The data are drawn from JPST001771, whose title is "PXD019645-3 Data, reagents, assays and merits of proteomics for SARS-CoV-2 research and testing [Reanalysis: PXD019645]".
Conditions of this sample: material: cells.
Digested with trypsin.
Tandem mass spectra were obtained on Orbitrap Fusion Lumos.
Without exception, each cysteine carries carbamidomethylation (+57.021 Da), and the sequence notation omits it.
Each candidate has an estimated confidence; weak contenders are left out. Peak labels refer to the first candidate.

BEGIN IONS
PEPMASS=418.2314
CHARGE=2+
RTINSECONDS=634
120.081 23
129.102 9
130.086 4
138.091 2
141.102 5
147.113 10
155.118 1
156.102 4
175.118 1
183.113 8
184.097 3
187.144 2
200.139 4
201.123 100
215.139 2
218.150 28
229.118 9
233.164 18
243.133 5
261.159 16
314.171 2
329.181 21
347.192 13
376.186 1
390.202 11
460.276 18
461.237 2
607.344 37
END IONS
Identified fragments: 147.113 (y1); 218.150 (y2); 347.192 (y3); 460.276 (y4); 607.344 (y5); 229.118 (b2); 376.186 (b3); 129.102 (y1-H2O); 130.086 (y1-NH3); 200.139 (y2-H2O); 329.181 (y3-H2O); 201.123 (a2); 215.139 (internal-LE-CO); 233.164 (internal-LF-CO); 243.133 (internal-LE); 261.159 (internal-LF); 314.171 (internal-LEA); 390.202 (internal-FLE); 461.237 (internal-FLEA); 120.081 (imm F)
Best candidate: DLFLEAK [secure, 99%]
Mods: none
Order not shown by the fragments: D1-L2